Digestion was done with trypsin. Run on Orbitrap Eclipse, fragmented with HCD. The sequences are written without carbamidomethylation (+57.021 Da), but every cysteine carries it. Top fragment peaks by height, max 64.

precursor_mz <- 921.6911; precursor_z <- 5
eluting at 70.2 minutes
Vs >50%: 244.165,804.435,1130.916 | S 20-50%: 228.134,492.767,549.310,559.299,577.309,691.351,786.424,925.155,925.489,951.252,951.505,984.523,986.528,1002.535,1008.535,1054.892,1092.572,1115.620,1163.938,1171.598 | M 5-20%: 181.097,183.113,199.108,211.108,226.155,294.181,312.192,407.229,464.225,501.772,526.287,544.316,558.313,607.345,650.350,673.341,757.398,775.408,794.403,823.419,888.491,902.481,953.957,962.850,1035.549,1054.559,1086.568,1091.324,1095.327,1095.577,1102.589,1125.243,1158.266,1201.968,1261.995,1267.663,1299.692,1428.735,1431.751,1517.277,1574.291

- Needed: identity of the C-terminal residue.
  It is lysine (K).

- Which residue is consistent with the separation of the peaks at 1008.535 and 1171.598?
  It works out to 163.063, which fits tyrosine (Y) (residue mass 163.063).

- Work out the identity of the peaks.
    244.165 y2 +PK
  407.229 y3 +Y
  607.345 y5 +SL
  823.419 y7 +TD
  951.505 y8 +K
  1008.535 y9 +G
  1171.598 y10 +Y
  1299.692 y11 +K
  650.350 y11²⁺
  1428.735 y12 +E
  902.481 y15²⁺ +YLV
  925.155 y23³⁺
  962.850 y24³⁺ +L
  986.528 y25³⁺ +A
  1035.549 y26³⁺ +F
  1054.559 y27³⁺ +G
  1092.572 y28³⁺ +N
  1130.916 y29³⁺ +D
  1163.938 y30³⁺ +V
  1267.663 y33³⁺ +PTL
  228.134 b2 +IN
  691.351 b6
  804.435 b7 +I
  1002.535 b9 +PT
  501.772 b9²⁺
  1115.620 b10 +L
  558.313 b10²⁺
  1102.589 b29³⁺
  226.155 y2-H2O
  211.108 b2-NH3
  673.341 b6-H2O
  786.424 b7-H2O
  984.523 b9-H2O
  492.767 b9-H2O²⁺
  549.310 b10-H2O²⁺
  181.097 internal-PT-H2O
  199.108 internal-PT
  294.181 internal-TIP-H2O
  312.192 internal-TIP
  464.225 internal-PQHT
  526.287 internal-PTLVD
  577.309 internal-PQHTI
  925.489 y23³⁺ isotope
  1054.892 y27³⁺ isotope

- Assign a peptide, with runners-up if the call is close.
  - INPQHTIPTLVDNGFALWESRAIQVYLVEKYGKTDSLYPK (0.99)

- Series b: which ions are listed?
  b2, b6, b7, b9, b10 and b29.